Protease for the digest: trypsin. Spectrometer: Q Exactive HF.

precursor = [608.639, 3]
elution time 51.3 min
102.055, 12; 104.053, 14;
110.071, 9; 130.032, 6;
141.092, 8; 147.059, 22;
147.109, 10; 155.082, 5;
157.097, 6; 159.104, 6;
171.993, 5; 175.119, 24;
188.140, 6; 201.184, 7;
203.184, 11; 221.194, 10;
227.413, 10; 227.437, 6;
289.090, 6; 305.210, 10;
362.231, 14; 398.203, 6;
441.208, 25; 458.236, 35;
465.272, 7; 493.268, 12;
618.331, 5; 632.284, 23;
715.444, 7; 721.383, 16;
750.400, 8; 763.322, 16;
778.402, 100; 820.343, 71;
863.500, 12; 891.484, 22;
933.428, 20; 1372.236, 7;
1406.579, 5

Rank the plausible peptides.
[iTRAQ8plex]-GMDLGLLGMC[Propionamide]PGER - fairly high

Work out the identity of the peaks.
imm E 102.055, imm M 104.053, int(PG) 155.082, y1 175.119, b1 362.231, y4-NH3 441.208, y4 458.236, a2 465.272, b2 493.268, y5 632.284, b4 721.383, y6 763.322, b5 778.402, y7 820.343, a6 863.500, b6 891.484, y8 933.428

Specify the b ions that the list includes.
b1, b2, b4, b5 and b6.

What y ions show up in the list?
y1, y4, y5, y6, y7 and y8.